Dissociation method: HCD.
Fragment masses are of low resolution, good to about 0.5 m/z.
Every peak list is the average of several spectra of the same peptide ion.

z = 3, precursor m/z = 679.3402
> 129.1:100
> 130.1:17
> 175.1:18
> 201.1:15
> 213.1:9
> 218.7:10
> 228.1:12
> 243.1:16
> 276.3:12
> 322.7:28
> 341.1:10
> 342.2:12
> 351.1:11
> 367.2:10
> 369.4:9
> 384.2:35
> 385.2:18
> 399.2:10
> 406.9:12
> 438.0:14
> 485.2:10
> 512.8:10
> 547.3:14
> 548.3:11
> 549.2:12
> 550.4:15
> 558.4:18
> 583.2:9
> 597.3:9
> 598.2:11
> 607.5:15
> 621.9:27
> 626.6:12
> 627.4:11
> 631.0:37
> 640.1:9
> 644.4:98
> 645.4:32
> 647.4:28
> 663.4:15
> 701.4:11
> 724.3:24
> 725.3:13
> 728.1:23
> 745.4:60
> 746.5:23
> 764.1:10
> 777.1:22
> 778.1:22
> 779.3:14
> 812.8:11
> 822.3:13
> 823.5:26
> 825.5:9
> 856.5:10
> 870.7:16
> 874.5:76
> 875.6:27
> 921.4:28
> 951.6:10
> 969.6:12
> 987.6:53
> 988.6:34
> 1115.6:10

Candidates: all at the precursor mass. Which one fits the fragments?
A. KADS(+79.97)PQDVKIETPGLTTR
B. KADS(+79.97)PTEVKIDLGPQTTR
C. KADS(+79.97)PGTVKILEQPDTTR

A fits best.

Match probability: 99%
Ions assigned:
175.1 → y1
276.3 → y2
322.7 → y6²⁺
384.2 → b4-H3PO4
438.0 → y8²⁺ or y12-H2O³⁺
547.3 → y5
558.4 → y10²⁺
597.3 → b11-H3PO4²⁺
644.4 → y6
645.4 → y6 iso1
724.3 → b7-H3PO4
725.3 → b7-H3PO4 iso1
745.4 → y7
746.5 → y7 iso1
778.1 → y14²⁺
822.3 → b7
823.5 → b8-H3PO4
856.5 → y8-H2O
874.5 → y8
875.6 → y8 iso1
921.4 → b8
987.6 → y9
988.6 → y9 iso1
1115.6 → y10